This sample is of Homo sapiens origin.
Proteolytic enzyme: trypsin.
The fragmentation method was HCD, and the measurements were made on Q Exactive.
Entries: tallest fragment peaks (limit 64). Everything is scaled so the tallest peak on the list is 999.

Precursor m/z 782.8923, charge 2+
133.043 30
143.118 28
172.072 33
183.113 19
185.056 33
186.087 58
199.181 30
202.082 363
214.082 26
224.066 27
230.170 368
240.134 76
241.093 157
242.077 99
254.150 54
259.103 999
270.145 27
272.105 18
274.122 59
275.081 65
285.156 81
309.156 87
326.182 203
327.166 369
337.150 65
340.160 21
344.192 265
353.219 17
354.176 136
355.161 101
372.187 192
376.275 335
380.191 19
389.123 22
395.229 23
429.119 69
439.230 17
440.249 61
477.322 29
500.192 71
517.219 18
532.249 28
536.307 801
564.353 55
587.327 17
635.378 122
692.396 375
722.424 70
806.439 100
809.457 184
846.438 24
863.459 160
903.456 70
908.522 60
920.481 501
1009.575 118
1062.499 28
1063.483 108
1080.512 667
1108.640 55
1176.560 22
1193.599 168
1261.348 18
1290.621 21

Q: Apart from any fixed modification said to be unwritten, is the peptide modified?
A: Yes, it is modified: carbamidomethylation on C6, carbamidomethylation on C12 and a TMT 6/10/11-plex tag on K13.

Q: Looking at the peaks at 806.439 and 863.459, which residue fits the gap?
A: Subtraction gives 57.020, which matches the residue mass of glycine (G) (57.021).

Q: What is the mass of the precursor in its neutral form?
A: A neutral mass of 1563.770 Da follows from (m/z − 1.00728) × 2.

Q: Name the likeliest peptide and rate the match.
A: SNGLIC[Carbamidomethyl]GGNGVC[Carbamidomethyl]K[TMT6plex] (0.99)

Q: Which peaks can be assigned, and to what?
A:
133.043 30 imm. C(cam)
143.118 28 ?
172.072 33 int NG
183.113 19 ?
185.056 33 b2-17
186.087 58 ?
199.181 30 ?
202.082 363 b2
214.082 26 ?
224.066 27 ?
230.170 368 whole tag
240.134 76 ?
241.093 157 b3-18
242.077 99 b3-17
254.150 54 ?
259.103 999 b3
270.145 27 ?
272.105 18 ?
274.122 59 int IC[Carbamidomethyl]
275.081 65 int C[Carbamidomethyl]GG
285.156 81 int NGL
309.156 87 ?
326.182 203 ?
327.166 369 ?
337.150 65 ?
340.160 21 ?
344.192 265 a4
353.219 17 ?
354.176 136 b4-18
355.161 101 b4-17
372.187 192 b4
376.275 335 y1
380.191 19 ?
389.123 22 int C[Carbamidomethyl]GGN
395.229 23 ?
429.119 69 ?
439.230 17 ?
440.249 61 ?
477.322 29 ?
500.192 71 ?
517.219 18 ?
532.249 28 y8-17(2+)
536.307 801 y2
564.353 55 ?
587.327 17 ?
635.378 122 y3
692.396 375 y4
722.424 70 ?
806.439 100 y5
809.457 184 ?
846.438 24 y6-17
863.459 160 y6
903.456 70 y7-17
908.522 60 ?
920.481 501 y7
1009.575 118 ?
1062.499 28 ?
1063.483 108 y8-17
1080.512 667 y8
1108.640 55 ?
1176.560 22 y9-17
1193.599 168 y9
1261.348 18 ?
1290.621 21 ?

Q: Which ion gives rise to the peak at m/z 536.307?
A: For m/z 536.307, the assignment is y2: the last 2 residues (CK), charge 1+.

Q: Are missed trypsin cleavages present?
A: No.

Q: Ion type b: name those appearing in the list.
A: b2, b3 and b4.

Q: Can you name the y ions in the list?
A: y1, y2, y3, y4, y5, y6, y7, y8 and y9.